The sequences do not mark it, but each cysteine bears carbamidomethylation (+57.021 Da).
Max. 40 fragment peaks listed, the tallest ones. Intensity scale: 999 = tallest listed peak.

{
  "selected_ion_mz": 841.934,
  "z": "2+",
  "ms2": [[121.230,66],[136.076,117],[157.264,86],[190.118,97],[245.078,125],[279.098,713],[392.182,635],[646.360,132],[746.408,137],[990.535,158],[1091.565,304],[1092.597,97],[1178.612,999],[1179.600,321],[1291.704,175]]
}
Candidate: YDLLSTMINDLEKK
Certainty: strong
PTMs: none
Formula: C74H123N17O25S
Calculated mass: 1681.8597 Da
Bond coverage: 6 of 13
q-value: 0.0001
Assignments:
Y immonium	136.08
b2	279.10
b3	392.18
y11²⁺	646.36
y6	746.41
y8	990.54
y9	1091.57
y10	1178.61
y11	1291.70

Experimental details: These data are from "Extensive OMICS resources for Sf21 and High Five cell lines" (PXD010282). Species listed for the study: Spodoptera frugiperda and Trichoplusia ni. Proteins were cut into peptides with trypsin. Processing: isotope clusters collapsed and converted to charge 1; other peaks left as measured.